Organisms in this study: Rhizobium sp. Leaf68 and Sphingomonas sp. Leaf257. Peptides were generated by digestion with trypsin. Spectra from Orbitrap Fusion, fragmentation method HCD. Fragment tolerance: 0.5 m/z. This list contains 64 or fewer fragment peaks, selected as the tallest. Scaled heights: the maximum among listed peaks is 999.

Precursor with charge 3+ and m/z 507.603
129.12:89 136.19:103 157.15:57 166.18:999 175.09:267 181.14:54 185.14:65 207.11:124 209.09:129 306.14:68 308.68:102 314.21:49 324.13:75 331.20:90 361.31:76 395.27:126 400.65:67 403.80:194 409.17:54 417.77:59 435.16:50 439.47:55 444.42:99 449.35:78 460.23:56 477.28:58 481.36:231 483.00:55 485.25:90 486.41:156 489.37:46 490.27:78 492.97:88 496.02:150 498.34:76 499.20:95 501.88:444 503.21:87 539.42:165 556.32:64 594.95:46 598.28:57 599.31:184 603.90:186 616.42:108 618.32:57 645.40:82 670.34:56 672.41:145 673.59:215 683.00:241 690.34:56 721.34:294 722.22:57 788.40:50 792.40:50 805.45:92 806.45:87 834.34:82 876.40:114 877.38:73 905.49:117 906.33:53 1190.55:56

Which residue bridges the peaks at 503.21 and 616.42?
Peak-to-peak difference 113.21; matches leucine or isoleucine (L/I), residue mass 113.08.

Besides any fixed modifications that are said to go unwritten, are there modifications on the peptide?
None to report.

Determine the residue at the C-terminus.
Arginine, R.

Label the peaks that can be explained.
166.18 is y2 2+; 501.88 is precursor-H2O 3+; 721.34 is b6; 175.09 is y1; 603.90 is y10 2+; 599.31 is y5-NH3; 539.42 is y9 2+; 905.49 is b8; 616.42 is y5; 136.19 is imm(Y); 308.68 is y5 2+; 444.42 is b8-H2O 2+ or b4; 331.20 is y2; 485.25 is y4-H2O; 503.21 is y4; 834.34 is b7; 361.31 is b6 2+; 417.77 is b7 2+; 722.22 is b6 iso1; 157.15 is y1-H2O; 598.28 is y5-H2O; 1190.55 is b11; 906.33 is b8 iso1; 314.21 is y2-NH3; 594.95 is y10-H2O 2+

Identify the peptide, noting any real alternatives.
GTREYNLALGDRR
Confidence in the match: confident, 99%

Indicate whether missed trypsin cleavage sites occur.
Yes: after R3 and R12 (2 in all).

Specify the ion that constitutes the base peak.
The annotation at m/z 166.18 is y2 2+, which stands for the last 2 residues (RR), charge 2+.

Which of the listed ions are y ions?
y1, y2, y4, y5, y9 and y10.